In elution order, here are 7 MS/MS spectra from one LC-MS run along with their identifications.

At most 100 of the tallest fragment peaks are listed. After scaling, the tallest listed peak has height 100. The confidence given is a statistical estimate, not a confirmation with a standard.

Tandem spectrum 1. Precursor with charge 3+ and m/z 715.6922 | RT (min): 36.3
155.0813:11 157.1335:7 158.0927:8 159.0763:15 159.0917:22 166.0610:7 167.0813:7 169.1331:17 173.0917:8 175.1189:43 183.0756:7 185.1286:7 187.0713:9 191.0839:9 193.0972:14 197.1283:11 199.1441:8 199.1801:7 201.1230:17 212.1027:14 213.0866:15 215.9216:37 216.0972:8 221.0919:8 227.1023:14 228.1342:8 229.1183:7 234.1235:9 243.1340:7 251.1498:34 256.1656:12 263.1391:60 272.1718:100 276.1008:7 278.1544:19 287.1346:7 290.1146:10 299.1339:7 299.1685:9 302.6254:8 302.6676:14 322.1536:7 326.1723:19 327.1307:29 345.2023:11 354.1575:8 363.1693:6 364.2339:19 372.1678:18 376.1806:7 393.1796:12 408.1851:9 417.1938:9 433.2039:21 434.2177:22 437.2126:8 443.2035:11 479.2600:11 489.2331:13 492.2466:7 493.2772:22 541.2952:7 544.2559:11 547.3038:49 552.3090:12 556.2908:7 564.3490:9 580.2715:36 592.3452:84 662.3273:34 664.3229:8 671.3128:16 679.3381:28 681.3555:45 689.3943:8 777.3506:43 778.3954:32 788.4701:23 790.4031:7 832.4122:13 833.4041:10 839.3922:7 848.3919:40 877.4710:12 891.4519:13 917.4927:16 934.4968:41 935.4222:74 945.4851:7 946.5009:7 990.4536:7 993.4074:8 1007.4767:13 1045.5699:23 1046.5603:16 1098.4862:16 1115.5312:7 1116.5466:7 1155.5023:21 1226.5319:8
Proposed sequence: IHLEVPVEAGYSADDLC(+57.02)VR picked at isotope +2 (very high)
Theoretical neutral mass: 2142.0416 Da
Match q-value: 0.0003
Organism: Echinococcus multilocularis
Assigned peaks:
- 592.3452: b5+
- 935.4222: y8+
- 547.3038: y4+
- 175.1189: y1+
- 777.3506: y6+
- 848.3919: y7+
- 662.3273: y5+
- 251.1498: b2+
- 788.4701: b7+
- 1045.5699: b10+
- 493.2772: b4+
- 434.2177: y3+
- 1155.5023: y10+
- 364.2339: b3+
- 326.1723: EVP internal
- 1098.4862: y9+
- 345.2023: b6++
- 479.2600: HLEV internal
- 417.1938: y3-NH3+
- 564.3490: a5+
- 1226.5319: y11+
- 689.3943: b6+
- 158.0927: y1-NH3+

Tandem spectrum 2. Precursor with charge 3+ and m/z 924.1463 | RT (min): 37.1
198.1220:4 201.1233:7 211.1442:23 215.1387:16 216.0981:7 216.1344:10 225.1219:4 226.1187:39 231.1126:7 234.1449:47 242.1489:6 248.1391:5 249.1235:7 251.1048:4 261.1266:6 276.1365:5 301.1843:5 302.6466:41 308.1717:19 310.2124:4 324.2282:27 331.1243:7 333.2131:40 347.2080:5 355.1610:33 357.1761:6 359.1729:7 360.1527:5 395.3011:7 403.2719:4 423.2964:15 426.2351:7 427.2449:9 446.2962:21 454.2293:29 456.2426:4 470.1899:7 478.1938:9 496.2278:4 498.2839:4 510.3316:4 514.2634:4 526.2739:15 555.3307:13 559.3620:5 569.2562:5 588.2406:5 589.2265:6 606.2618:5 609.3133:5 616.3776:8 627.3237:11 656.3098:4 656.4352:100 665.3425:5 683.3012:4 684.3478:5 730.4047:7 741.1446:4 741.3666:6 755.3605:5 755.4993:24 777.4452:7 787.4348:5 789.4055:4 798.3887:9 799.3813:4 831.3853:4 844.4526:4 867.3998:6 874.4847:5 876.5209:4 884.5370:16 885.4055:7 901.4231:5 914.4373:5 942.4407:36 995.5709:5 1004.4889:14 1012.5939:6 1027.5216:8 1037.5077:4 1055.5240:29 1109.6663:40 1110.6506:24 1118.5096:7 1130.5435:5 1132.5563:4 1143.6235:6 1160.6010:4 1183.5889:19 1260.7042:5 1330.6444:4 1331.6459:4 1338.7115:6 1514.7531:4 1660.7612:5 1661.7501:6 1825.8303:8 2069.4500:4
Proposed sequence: LGHFATGGGSGIQFTNDPQEVPIIVSK picked at isotope +1 (very high)
Theoretical neutral mass: 2768.4133 Da
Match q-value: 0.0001
Organism: Echinococcus multilocularis
Assigned peaks:
- 656.4352: y6+
- 234.1449: y2+
- 1109.6663: y10+
- 333.2131: y3+
- 226.1187: PQ internal
- 942.4407: b11+
- 355.1610: PQE internal
- 1055.5240: b12+
- 454.2293: PQEV internal
- 324.2282: PII internal
- 755.4993: y7+
- 211.1442: PI internal
- 446.2962: y4+
- 1183.5889: b13+
- 308.1717: b3+
- 215.1387: y4-NH3++
- 884.5370: y8+
- 526.2739: b5+
- 423.2964: VPII internal
- 555.3307: y10++
- 627.3237: b6+
- 216.1344: y2-H2O+
- 798.3887: b9+
- 478.1938: FTND internal
- 331.1243: TND internal
- 249.1235: FT internal
- 885.4055: b10+
- 231.1126: FT-H2O internal
- 470.1899: DPQE internal
- 216.0981: TN internal
- 867.3998: b10-H2O+
- 1012.5939: y9+
- 357.1761: QEV internal
- 1338.7115: y12+
- 242.1489: IQ internal
- 741.3666: b8+
- 995.5709: y9-NH3+
- 609.3133: b6-H2O+
- 1660.7612: b17+
- 684.3478: b7+
- 498.2839: y9-NH3++
- 1331.6459: b14+ iso1
- 1037.5077: b12-H2O+
- 1330.6444: b14+
- 310.2124: VPI internal
- 198.1220: PQ-CO internal

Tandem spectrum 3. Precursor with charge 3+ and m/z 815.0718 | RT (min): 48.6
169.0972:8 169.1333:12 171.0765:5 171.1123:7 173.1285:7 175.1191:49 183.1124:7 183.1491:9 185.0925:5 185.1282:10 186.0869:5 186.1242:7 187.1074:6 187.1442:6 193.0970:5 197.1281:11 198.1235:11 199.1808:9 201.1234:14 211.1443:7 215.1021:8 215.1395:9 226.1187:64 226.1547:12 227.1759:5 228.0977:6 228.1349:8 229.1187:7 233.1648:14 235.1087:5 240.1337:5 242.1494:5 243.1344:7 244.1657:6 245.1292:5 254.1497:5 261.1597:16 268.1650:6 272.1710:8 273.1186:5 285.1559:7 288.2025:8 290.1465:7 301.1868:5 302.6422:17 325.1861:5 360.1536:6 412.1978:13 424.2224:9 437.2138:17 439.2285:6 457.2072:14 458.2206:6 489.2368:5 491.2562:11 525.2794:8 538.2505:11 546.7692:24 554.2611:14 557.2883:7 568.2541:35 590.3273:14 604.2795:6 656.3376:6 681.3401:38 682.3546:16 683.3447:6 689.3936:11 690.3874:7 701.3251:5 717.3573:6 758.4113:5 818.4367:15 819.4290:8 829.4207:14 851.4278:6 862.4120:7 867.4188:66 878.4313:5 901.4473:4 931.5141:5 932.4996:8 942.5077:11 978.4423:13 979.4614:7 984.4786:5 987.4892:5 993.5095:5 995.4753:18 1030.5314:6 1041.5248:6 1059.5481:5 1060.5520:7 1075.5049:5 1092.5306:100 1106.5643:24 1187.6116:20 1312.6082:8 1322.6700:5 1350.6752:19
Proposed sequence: KPPPFDFLSTGYPQWLMFDR picked at isotope +1 (very high)
Theoretical neutral mass: 2441.1878 Da
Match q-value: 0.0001
Organism: Echinococcus multilocularis
Assigned peaks:
- 1092.5306: y8+
- 867.4188: y6+
- 226.1187: PQ internal
- 175.1191: y1+
- 681.3401: y5+
- 568.2541: y4+
- 546.7692: y8++
- 1187.6116: b11+
- 1350.6752: b12+
- 995.4753: y7+
- 437.2138: y3+
- 261.1597: FL internal
- 682.3546: b6+
- 457.2072: PPFD internal
- 201.1234: LS internal
- 554.2611: PPPFD internal
- 829.4207: b7+
- 233.1648: FL-CO internal
- 412.1978: PQW internal
- 978.4423: y7-NH3+
- 226.1547: b2+
- 942.5077: b8+
- 198.1235: PQ-CO internal
- 538.2505: y8-NH3++
- 1312.6082: y10+
- 525.2794: PQWL internal
- 173.1285: LS-CO internal
- 557.2883: b10-NH3++
- 290.1465: y2+
- 183.1124: LS-H2O internal
- 717.3573: PPFDFL internal
- 360.1536: PFD internal
- 604.2795: PPFDF internal
- 1322.6700: a12+
- 1075.5049: y8-NH3+
- 245.1292: PF internal
- 701.3251: PPPFDF internal
- 489.2368: y7-H2O++
- 273.1186: y2-NH3+

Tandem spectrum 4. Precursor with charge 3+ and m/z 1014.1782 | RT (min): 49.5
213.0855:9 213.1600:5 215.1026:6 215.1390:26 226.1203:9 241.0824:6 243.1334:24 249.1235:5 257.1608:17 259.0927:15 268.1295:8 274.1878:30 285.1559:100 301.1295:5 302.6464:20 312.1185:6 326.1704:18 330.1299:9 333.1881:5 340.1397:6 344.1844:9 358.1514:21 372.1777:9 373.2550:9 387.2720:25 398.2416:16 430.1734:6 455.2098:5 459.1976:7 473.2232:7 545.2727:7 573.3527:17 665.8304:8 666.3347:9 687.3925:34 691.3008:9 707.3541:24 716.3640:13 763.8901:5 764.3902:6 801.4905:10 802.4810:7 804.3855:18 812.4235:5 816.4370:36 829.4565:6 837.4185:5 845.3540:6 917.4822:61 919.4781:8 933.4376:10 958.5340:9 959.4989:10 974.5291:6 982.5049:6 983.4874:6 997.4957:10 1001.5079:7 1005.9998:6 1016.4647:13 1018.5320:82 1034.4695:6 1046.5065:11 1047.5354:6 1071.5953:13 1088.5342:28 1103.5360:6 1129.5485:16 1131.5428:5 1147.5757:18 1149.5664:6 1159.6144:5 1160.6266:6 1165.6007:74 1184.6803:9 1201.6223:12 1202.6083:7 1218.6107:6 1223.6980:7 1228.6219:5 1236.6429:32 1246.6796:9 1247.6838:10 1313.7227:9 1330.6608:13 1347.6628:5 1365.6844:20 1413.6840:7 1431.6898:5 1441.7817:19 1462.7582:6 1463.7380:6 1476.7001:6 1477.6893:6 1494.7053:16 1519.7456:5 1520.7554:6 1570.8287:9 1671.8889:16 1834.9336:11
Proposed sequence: NAVIGNKDFELETLEEAFTTENWIVR picked at isotope +2 (very high)
Theoretical neutral mass: 3037.5033 Da
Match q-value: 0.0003
Organism: Echinococcus multilocularis
Assigned peaks:
- 285.1559: b3+
- 1018.5320: y8+
- 1165.6007: y9+
- 917.4822: y7+
- 816.4370: y6+
- 687.3925: y5+
- 1236.6429: y10+
- 274.1878: y2+
- 1088.5342: b10+
- 215.1390: TL internal
- 387.2720: y3+
- 243.1334: EL internal
- 707.3541: b13-H2O++
- 1365.6844: y11+
- 1147.5757: y9-H2O+
- 326.1704: LET-H2O internal
- 257.1608: a3+
- 573.3527: y4+
- 1494.7053: y12+
- 398.2416: b4+
- 259.0927: EE internal
- 716.3640: b13++
- 1330.6608: b12+
- 1201.6223: b11+
- 959.4989: b9+
- 666.3347: b12++ iso1
- 344.1844: LET internal
- 372.1777: ELE internal
- 330.1299: EEA internal
- 665.8304: b12++
- 268.1295: b3-NH3+
- 473.2232: ELET internal
- 1413.6840: b13-H2O+
- 1001.5079: y8-NH3+
- 764.3902: b14-NH3++
- 241.0824: EE-H2O internal
- 1477.6893: y12-NH3+
- 430.1734: ENW internal
- 312.1185: EEA-H2O internal
- 1103.5360: b20-NH3++
- 1218.6107: y10-H2O+
- 1476.7001: y12-H2O+
- 1462.7582: y25++
- 213.1600: VI internal
- 1431.6898: b13+
- 301.1295: NW internal
- 812.4235: b8+
- 1347.6628: y11-H2O+
- 837.4185: b15++
- 249.1235: FT internal
- 763.8901: b14-H2O++

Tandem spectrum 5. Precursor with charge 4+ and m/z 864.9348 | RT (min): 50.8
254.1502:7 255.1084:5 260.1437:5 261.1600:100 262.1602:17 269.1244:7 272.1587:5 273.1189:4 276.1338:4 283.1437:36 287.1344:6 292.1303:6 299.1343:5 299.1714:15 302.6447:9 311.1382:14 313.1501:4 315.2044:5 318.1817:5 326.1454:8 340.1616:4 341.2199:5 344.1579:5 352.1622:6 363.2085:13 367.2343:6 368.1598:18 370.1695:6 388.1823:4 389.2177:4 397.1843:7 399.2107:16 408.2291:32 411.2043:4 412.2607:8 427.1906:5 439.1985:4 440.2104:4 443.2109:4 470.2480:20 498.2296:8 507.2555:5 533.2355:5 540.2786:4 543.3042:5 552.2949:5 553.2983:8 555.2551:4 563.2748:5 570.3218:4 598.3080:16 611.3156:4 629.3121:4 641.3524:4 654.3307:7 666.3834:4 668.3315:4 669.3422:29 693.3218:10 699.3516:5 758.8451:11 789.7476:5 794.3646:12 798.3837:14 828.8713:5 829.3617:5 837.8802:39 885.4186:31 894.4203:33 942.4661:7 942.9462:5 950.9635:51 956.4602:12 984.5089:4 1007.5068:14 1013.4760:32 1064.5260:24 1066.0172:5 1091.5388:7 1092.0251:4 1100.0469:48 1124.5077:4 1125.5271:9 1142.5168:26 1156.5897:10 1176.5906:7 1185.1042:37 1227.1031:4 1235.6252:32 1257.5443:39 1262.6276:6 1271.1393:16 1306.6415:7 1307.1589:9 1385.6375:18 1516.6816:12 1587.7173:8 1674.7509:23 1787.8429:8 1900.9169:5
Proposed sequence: FLFYGAGSAATGIANILISAMKDEGASEAQAHSR picked at isotope +2 (very high)
Theoretical neutral mass: 3453.6987 Da
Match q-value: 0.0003
Organism: Echinococcus multilocularis
Assigned peaks:
- 261.1600: b2+
- 950.9635: y18++
- 1100.0469: y21++
- 1257.5443: y12+
- 837.8802: y16++
- 1185.1042: y23++
- 283.1437: FY-CO internal
- 894.4203: y17++
- 408.2291: b3+
- 1013.4760: y10+
- 1235.6252: y24++
- 885.4186: y8+
- 669.3422: y6+
- 1142.5168: y11+
- 1064.5260: y20++
- 1674.7509: y16+
- 470.2480: y4+
- 368.1598: FYG internal
- 1385.6375: y13+
- 598.3080: y5+
- 1271.1393: y25++
- 399.2107: y3+
- 299.1714: IAN internal
- 798.3837: y7+
- 1007.5068: y19++
- 311.1382: FY internal
- 956.4602: y9+
- 794.3646: y15++
- 1516.6816: y14+
- 758.8451: y14++
- 693.3218: y13++
- 1156.5897: y22++
- 1125.5271: b12-H2O+
- 1787.8429: y17+
- 1587.7173: y15+
- 1091.5388: y21-NH3++
- 1176.5906: y23-NH3++
- 254.1502: TGI-H2O internal
- 287.1344: AGSA internal
- 292.1303: YGA internal
- 1262.6276: y25-NH3++
- 341.2199: NIL internal
- 272.1587: TGI internal
- 260.1437: MK internal
- 1900.9169: y18+
- 699.3516: b6+
- 829.3617: y16-NH3++
- 828.8713: y16-H2O++
- 439.1985: FYGA internal
- 273.1189: GAGS internal
- 1227.1031: y24-NH3++
- 443.2109: y8++
- 1124.5077: y11-H2O+

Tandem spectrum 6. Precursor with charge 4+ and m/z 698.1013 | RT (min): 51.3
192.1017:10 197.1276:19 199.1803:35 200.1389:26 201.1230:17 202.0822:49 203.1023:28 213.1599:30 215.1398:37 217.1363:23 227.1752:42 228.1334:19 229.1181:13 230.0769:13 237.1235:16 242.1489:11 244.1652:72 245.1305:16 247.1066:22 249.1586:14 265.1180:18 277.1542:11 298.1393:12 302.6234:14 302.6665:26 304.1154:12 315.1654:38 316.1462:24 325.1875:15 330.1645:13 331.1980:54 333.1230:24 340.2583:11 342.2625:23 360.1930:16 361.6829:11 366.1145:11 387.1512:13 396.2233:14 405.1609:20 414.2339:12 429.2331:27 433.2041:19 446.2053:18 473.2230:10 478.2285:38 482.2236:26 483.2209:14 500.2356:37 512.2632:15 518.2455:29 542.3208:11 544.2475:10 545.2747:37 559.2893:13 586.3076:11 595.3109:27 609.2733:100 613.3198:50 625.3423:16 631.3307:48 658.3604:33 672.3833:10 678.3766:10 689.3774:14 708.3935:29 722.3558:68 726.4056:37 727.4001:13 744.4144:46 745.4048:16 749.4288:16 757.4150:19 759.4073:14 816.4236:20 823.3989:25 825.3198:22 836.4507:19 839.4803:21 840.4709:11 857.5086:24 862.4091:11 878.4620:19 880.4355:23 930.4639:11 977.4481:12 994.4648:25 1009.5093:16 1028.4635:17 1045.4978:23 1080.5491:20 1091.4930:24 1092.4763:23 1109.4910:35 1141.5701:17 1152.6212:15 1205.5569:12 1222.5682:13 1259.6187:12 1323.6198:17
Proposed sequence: TTSDLLLLMSNLYTLDNGTIMM(+15.99)SPK picked at isotope +1 (high) / TTSDLLLLMSNLYTLDNGTIM(+15.99)MSPK picked at isotope +1 (very low)
The site of the modification is ambiguous.
Theoretical neutral mass: 2787.3744 Da
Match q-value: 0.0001
Organism: Echinococcus multilocularis
Assigned peaks under the best match:
- 609.2733: y5+
- 244.1652: y2+
- 722.3558: y6+
- 331.1980: y3+
- 613.3198: b6-H2O+
- 202.0822: SN internal
- 631.3307: b6+
- 744.4144: b7+
- 227.1752: LL internal
- 315.1654: SNL internal
- 478.2285: y4+
- 545.2747: y5-CH4SO+
- 500.2356: b5-H2O+
- 215.1398: TL internal
- 726.4056: b7-H2O+
- 199.1803: LL-CO internal
- 1109.4910: y10+
- 658.3604: y6-CH4SO+
- 518.2455: b5+
- 203.1023: b2+
- 429.2331: SDLL internal
- 200.1389: NL-CO internal
- 994.4648: y9+
- 823.3989: y7+
- 857.5086: b8+
- 1091.4930: y10-H2O+
- 333.1230: MSN internal
- 1092.4763: y10-NH3+
- 1045.4978: y10-CH4SO+
- 880.4355: y8+
- 217.1363: LM-CO internal
- 247.1066: YT-H2O internal
- 839.4803: b8-H2O+
- 816.4236: y8-CH4SO+
- 405.1609: b4+
- 228.1334: NL internal
- 197.1276: TL-H2O internal
- 265.1180: YT internal
- 446.2053: LMSN internal
- 201.1230: DL-CO internal
- 1323.6198: y12+
- 237.1235: YT-CO internal
- 245.1305: LM internal
- 249.1586: LY-CO internal
- 759.4073: y7-CH4SO+
- 230.0769: DN internal
- 387.1512: b4-H2O+
- 1222.5682: y11+
- 330.1645: TLD internal
- 229.1181: DL internal
- 414.2339: y4-CH4SO+
- 977.4481: y9-NH3+
- 304.1154: TSD internal
- 1205.5569: y11-NH3+
- 277.1542: LY internal
- 340.2583: LLL internal
- 361.6829: y6++
- 862.4091: y8-H2O+
- 930.4639: y9-CH4SO+
- 366.1145: MM(+15.99)S internal

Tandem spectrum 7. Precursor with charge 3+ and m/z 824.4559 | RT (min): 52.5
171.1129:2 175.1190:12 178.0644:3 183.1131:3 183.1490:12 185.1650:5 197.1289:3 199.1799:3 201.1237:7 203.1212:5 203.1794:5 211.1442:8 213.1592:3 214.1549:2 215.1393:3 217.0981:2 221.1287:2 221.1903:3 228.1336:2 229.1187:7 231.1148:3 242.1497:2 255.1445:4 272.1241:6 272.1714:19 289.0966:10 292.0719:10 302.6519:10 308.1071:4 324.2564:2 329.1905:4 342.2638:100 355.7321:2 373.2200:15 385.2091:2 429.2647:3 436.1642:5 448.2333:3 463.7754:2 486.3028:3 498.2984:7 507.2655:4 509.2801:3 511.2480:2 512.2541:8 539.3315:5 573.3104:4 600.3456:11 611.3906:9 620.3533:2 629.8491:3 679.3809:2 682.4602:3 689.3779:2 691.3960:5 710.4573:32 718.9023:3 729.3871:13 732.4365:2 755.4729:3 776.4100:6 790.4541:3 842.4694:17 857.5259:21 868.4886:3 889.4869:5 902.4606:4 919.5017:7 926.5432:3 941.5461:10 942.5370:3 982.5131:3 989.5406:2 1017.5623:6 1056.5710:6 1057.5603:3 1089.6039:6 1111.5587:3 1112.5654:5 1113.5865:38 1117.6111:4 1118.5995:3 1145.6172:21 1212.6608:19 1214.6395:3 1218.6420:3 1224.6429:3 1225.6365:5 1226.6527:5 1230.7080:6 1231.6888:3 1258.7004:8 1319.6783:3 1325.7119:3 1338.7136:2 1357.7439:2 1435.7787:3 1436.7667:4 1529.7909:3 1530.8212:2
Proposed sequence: RLLDLVFC(+57.02)QIVGDVLENITPR picked at isotope +1 (very high)
Theoretical neutral mass: 2469.3414 Da
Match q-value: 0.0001
Organism: Echinococcus multilocularis
Assigned peaks:
- 1113.5865: y10+
- 710.4573: b6+
- 857.5259: b7+
- 1145.6172: b9+
- 272.1714: y2+
- 1212.6608: y11+
- 842.4694: y7+
- 373.2200: y3+
- 729.3871: y6+
- 175.1190: y1+
- 600.3456: y5+
- 289.0966: C(+57.02)Q internal
- 941.5461: y8+
- 611.3906: b5+
- 1258.7004: b10+
- 201.1237: LD-CO internal
- 498.2984: b4+
- 229.1187: LD internal
- 1056.5710: y9+
- 1017.5623: b8+
- 1230.7080: a10+
- 272.1241: VGD internal
- 185.1650: LV-CO internal
- 436.1642: FC(+57.02)Q internal
- 1436.7667: y13-NH3+
- 1117.6111: a9+
- 573.3104: b9++
- 255.1445: y2-NH3+
- 308.1071: FC(+57.02) internal
- 629.8491: b10++
- 1435.7787: y13-H2O+
- 509.2801: b8++
- 1529.7909: b13+
- 429.2647: b7++
- 486.3028: y4+
- 197.1289: IT-H2O internal
- 682.4602: a6+
- 718.9023: y13-NH3++
- 215.1393: IT internal
- 213.1592: LV internal
- 1357.7439: b11+
- 228.1336: NI internal
- 242.1497: QI internal
- 214.1549: QI-CO internal
- 385.2091: IVGD internal
- 355.7321: b6++
- 679.3809: b11++

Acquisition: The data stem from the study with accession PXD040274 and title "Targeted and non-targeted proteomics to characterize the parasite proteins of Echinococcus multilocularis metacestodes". Organism: Echinococcus multilocularis. Conditions of this sample: material: metacestode vesicle tissue; method: nanoLC C18, Q Exactive, data-dependent label-free. Protease for the digest: trypsin. The technique used to fragment the peptides was HCD.